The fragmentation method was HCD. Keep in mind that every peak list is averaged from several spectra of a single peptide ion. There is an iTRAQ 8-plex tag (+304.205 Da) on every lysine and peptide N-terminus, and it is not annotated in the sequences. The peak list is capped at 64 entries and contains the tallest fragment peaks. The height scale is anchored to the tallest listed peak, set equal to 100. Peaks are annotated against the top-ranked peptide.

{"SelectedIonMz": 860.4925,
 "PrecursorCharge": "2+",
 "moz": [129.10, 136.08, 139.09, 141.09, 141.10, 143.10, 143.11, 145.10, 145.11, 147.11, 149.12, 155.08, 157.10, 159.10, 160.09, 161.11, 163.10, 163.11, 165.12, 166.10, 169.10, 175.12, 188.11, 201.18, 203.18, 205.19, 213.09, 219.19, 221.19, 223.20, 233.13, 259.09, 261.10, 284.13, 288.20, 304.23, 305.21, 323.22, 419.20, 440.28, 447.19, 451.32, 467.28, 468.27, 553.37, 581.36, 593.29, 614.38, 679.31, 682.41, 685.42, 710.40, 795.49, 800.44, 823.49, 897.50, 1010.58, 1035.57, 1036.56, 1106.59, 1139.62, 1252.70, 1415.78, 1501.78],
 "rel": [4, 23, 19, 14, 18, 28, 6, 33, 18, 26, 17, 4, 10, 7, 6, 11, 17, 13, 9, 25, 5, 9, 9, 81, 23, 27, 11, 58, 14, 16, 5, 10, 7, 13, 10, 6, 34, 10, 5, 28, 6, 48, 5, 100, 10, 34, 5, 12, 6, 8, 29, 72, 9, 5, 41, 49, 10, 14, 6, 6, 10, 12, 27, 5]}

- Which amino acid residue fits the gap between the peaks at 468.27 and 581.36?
  The spacing comes out at 113.09. That corresponds to leucine or isoleucine (L/I), residue mass 113.08.

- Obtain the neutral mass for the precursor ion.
  Using (m/z − 1.00728) × 2, the mass is 1718.970 Da.

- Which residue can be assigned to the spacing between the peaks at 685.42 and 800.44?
  The gap is 115.02, which matches aspartate (D), residue mass 115.03.

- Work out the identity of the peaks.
  b1 468.27; b3 710.40; y5 897.50; y1 451.32; b4 823.49; whole tag 305.21; b2 581.36; y3 685.42; a1 440.28; Imm-Y 136.08; b6 1035.57; int. PDA 284.13; y2 614.38; y8 1252.70; int. PD 213.09; y7 1139.62; a2 553.37; y6 1010.58; a4 795.49; a3 682.41; int. PDAY 447.19; b7 1106.59; b6 isotope 1036.56; y4 800.44

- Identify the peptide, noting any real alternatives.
  YIELPDAYK
Confidence: firm